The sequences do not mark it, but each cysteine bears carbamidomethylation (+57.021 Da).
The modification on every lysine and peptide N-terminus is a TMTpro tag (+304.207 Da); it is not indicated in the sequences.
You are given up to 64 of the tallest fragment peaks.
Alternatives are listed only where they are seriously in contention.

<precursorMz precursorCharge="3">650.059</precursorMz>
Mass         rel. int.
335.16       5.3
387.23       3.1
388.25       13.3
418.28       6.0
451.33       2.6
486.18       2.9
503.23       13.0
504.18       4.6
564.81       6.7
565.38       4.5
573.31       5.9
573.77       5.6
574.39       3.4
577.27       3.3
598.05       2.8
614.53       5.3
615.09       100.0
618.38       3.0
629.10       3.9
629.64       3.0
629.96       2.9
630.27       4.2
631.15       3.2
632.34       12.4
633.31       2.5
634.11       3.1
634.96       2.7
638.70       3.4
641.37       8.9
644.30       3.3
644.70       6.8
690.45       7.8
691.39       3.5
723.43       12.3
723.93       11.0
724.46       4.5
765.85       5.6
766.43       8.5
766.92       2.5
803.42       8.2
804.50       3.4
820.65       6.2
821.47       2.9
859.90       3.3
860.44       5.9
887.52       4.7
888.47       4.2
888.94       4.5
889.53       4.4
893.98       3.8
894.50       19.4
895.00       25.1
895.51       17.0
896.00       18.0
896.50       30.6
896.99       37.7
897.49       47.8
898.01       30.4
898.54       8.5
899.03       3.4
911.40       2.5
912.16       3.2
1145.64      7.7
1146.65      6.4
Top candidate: IGTNLPLKPCAR
Chance of being right: 0.90
Not ruled out: none close
Molecular formula: C74[13C]14H152N20[15N]4O22S
Theoretical neutral mass: 1947.1585 Da
Species: Homo sapiens
Measured neutral mass: 1947.155 Da
What each peak is:
y3-H2O 388.25
b1 418.28
y4 503.23
y4 M+1 504.18
y7^2 573.31
b4 690.45
b4 M+1 691.39
b8^2 723.43
y11^2 766.43
b5 803.42
b5 M+1 804.50
b11^2 887.52
y7 1145.64
y7 M+1 1146.65

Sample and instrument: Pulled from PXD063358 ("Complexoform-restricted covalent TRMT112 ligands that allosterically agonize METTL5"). The sample derives from Homo sapiens. Conditions of this sample: strain: Ramos; material: cells; extract: streptavidin enrichment of probe-labelled proteins (protein-directed ABPP); method: TMT multiplex, MS3, Orbitrap; multiplexed conditions: DMSO or competitors FWG-1A, FWG-1B, FWG-2A, FWG-2B (50 µM, 3 h) followed by alkyne probes FWG-3A, FWG-3B, FWG-4A, FWG-4B (10 µM, 1 h); fraction: 01. The proteins were cleaved with trypsin. The peptide ions were fragmented by CID. Fragment masses are of low resolution, good to about 0.5 m/z.